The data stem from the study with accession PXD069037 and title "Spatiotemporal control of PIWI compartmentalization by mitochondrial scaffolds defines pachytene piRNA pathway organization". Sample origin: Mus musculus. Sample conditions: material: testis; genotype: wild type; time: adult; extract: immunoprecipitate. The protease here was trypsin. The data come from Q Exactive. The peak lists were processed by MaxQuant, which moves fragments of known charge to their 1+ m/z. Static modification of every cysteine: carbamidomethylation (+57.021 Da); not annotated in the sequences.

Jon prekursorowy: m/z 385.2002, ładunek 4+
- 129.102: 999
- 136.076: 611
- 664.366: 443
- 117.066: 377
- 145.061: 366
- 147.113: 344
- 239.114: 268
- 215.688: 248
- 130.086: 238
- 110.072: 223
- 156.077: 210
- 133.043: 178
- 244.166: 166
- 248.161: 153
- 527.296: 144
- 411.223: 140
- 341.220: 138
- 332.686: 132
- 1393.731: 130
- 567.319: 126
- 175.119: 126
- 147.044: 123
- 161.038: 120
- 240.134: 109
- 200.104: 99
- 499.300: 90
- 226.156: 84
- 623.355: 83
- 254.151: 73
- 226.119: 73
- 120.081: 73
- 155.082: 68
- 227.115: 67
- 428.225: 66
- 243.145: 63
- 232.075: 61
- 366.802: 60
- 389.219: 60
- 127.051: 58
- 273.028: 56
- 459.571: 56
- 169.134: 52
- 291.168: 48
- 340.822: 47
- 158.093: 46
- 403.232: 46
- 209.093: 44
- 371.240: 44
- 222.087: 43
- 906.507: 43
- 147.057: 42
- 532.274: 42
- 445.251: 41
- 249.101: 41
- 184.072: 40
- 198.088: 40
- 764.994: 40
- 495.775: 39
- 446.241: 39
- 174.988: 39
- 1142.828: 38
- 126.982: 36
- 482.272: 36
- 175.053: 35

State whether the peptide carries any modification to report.
No, there is none to report.

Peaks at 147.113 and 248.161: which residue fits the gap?
The match is threonine (T): gap 101.048, residue mass 101.048.

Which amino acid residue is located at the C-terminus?
Residue: lysine (K).

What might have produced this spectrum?
SGCAQKNKPGVYTK [99%]

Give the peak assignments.
147.113 y1, 248.161 y2, 411.223 y3, 567.319 y5, 664.366 y6, 332.686 y6++, 906.507 y8, 1393.731 y12, 145.061 b2, 129.102 y1-H2O, 130.086 y1-NH3, 445.251 y8-NH3++, 127.051 b2-H2O, 117.066 a2, 254.151 PGV internal, 371.240 KNK internal, 499.300 QKNK internal, 133.043 imm. C(cam), 136.076 imm. Y